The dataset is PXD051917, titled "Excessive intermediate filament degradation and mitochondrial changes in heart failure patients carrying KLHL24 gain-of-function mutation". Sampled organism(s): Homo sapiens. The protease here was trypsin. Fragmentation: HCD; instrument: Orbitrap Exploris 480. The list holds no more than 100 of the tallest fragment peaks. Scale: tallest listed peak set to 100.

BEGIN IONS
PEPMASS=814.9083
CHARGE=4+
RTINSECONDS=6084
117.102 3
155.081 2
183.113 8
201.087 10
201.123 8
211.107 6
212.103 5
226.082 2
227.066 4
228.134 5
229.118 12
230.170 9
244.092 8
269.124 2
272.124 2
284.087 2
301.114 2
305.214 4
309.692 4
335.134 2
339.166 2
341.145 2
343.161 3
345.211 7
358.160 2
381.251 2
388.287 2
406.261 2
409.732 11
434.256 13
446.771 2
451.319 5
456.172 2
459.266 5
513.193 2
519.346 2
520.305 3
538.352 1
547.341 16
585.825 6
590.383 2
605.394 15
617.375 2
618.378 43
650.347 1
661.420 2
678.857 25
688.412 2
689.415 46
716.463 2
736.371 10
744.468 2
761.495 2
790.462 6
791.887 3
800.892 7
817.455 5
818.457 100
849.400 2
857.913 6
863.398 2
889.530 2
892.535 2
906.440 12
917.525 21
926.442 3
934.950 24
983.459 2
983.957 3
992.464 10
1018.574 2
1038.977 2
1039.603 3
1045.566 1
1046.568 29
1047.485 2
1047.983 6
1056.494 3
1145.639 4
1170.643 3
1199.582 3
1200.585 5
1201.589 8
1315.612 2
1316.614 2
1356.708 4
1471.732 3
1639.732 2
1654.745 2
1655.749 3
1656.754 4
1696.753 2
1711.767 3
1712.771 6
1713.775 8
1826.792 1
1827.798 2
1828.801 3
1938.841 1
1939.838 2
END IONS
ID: (+304.21)-ELAAEVEVQDGPNEDGEMFMRPGK(+304.21)
Chance of being right: 99%
Modifications: a TMTpro tag on the N-terminus and a TMTpro tag on K24
Elemental formula: C127[13C]14H224N32[15N]4O47S2
Calculated monoisotopic mass: 3255.6037 Da
Bonds covered: 22 of 23
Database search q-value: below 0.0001
Protein match: Cytochrome c1, heme protein, mitochondrial (CYC1, P08574)
Protein positions: 147-170
Observed mass: 3255.604 Da
Residues the ladder does not order: P22-G23
Explained peaks: 155.081 [internal GP], 201.087 [internal AE], 201.123 [internal EV-CO], 211.107 [internal EV-H2O], 212.103 [internal PN], 228.134 [internal VQ], 229.118 [internal EV], 244.092 [internal QD], 269.124 [internal GPN], 272.124 [internal AAE], 301.114 [internal QDG], 305.214 [cleaved tag], 341.145 [internal PNE], 343.161 [internal VQD], 358.160 [internal EVE], 381.251 [y4++], 406.261 [a1+], 434.256 [b1+], 446.771 [y5++], 451.319 [y1+], 456.172 [internal PNED], 513.193 [internal PNEDG], 519.346 [a2+], 520.305 [y6++], 547.341 [b2+], 585.825 [y7++], 590.383 [a3+], 605.394 [y3+], 618.378 [b3+], 650.347 [y8++], 661.420 [a4+], 678.857 [y9++], 689.415 [b4+], 736.371 [y10++], 744.468 [y4-NH3+], 761.495 [y4+], 790.462 [a5+], 791.887 [y11-H2O++], 800.892 [y11++], 818.457 [b5+], 849.400 [y12-NH3++], 857.913 [y12++], 889.530 [a6+], 892.535 [y5+], 906.440 [y13++], 917.525 [b6+], 926.442 [y14-NH3++], 934.950 [y14++], 983.459 [y15-H2O++], 983.957 [y15-NH3++], 992.464 [y15++], 1018.574 [a7+], 1039.603 [y6+], 1046.568 [b7+], 1047.485 [y16-H2O++], 1047.983 [y16-NH3++], 1056.494 [y16++], 1145.639 [b8+], 1170.643 [y7+], 1356.708 [y9+], 1471.732 [y10+]